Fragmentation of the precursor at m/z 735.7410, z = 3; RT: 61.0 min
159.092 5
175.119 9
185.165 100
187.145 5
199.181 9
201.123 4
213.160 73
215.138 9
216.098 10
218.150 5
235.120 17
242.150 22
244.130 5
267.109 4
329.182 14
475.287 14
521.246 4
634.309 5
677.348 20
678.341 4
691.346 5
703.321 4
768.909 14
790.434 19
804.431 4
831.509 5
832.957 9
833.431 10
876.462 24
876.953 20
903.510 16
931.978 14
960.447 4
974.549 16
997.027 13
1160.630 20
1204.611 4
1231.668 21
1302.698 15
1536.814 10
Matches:
- VILQSGAPHAAWAILSDKEAK (confidence 0.99)
Mass error: +2.6 ppm
Explained intensity: 84%
Backbone bonds with an ion: 14 of 20
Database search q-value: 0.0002
Stretches of unproven order: V1-I2, L3-Q4, P8-H9, S16-D17, K18-E19, A20-K21
Explained peaks: 159.092 imm(W), 185.165 a2, 201.123 y2-NH3, 213.160 b2, 216.098 int QS, 218.150 y2, 235.120 int PH, 242.150 int LQ, 244.130 int DK, 329.182 y3-H2O, 475.287 y4, 634.309 int PHAAWA, 677.348 y6, 768.909 y14 2+, 790.434 y7, 804.431 y15 2+, 832.957 y16 2+, 876.462 y17 2+, 903.510 b9, 931.978 y18-NH3 2+, 974.549 b10, 997.027 y19 2+, 1160.630 y10, 1231.668 b12, 1302.698 b13, 1536.814 y14

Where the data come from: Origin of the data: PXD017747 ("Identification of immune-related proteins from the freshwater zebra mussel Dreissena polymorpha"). The biological material was derived from Dreissena polymorpha. Protease: trypsin. The data come from Q Exactive HF.